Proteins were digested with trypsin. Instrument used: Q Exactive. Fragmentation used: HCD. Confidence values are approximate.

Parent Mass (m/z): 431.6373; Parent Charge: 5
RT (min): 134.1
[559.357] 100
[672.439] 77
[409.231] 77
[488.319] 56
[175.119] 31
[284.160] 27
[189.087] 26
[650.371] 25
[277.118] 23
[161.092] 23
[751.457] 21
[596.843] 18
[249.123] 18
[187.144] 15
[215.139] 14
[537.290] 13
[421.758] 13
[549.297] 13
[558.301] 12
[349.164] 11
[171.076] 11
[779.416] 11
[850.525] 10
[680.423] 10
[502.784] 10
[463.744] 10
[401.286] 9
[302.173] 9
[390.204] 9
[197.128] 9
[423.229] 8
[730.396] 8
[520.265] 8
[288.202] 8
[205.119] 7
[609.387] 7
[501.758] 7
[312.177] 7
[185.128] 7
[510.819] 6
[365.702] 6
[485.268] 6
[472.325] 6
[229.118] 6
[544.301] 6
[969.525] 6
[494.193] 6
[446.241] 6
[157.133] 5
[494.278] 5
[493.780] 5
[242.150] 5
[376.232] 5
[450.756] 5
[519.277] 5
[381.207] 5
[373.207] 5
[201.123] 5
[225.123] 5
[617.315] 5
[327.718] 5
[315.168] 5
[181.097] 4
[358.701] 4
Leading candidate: LTGLHAHIGSQIFELQPHR, 99%
Theoretical neutral mass: 2153.1494 Da
Error: +0.3 ppm
Backbone bonds with an ion: 11 of 18
Order not shown by the fragments: L1-T2, G3-H7, I8-G9, S10-Q11
Explained peaks:
- y1, 175.119
- a2, 187.144
- b2-H2O, 197.128
- y3²⁺, 205.119
- b2, 215.139
- y2, 312.177
- b7²⁺, 365.702
- y6-H2O²⁺, 381.207
- internal IFE, 390.204
- y3, 409.231
- b9²⁺, 450.756
- y7²⁺, 463.744
- b10-H2O²⁺, 485.268
- y4-H2O, 519.277
- y4-NH3, 520.265
- y4, 537.290
- b11-H2O²⁺, 549.297
- b11²⁺, 558.301
- y5, 650.371
- b7, 730.396
- y6, 779.416
- b10-H2O, 969.525